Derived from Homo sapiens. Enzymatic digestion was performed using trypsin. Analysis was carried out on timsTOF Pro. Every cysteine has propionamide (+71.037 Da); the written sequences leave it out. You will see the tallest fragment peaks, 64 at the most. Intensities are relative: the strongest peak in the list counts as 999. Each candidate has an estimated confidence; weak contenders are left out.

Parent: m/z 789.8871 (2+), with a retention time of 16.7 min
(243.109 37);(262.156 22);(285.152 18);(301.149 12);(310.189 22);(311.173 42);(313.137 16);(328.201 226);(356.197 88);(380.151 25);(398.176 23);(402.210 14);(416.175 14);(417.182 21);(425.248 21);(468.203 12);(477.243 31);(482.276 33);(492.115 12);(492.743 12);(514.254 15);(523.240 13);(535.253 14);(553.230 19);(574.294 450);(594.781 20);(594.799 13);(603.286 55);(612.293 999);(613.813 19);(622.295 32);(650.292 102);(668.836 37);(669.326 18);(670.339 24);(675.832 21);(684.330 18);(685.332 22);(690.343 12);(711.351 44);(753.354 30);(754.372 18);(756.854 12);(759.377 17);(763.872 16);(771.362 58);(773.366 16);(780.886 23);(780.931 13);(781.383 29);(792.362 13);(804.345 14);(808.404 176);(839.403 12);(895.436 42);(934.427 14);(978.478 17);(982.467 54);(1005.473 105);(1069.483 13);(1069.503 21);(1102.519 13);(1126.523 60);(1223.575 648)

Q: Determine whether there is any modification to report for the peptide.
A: None.

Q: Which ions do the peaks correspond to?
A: b4 at 243.109, y2 at 262.156, b5 at 356.197, y4-H2O at 402.210, PGSSS internal at 416.175, y5 at 477.243, y11^2 at 535.253, y6 at 574.294, y13-H2O^2 at 603.286, y13^2 at 612.293, y14^2 at 668.836, b9 at 684.330, y7 at 711.351, b10-H2O at 753.354, y17^2 at 754.372, b10 at 771.362, prec-H2O^2 at 780.886, prec-H2O^2 iso1 at 781.383, y8 at 808.404, y9 at 895.436, y10 at 982.467, b12 at 1005.473, y11 at 1069.503, b13 at 1102.519, y12 at 1126.523, y13 at 1223.575

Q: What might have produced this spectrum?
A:
1. AGGGIPGSSSPHPGTGSR [0.99]

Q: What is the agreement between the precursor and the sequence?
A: Error in ppm: +3.2 (calculated m/z 789.8846).

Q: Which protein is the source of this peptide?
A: Arf-GAP with GTPase, ANK repeat and PH domain-containing protein 2 (AGAP2, Q99490), residues 159 to 176.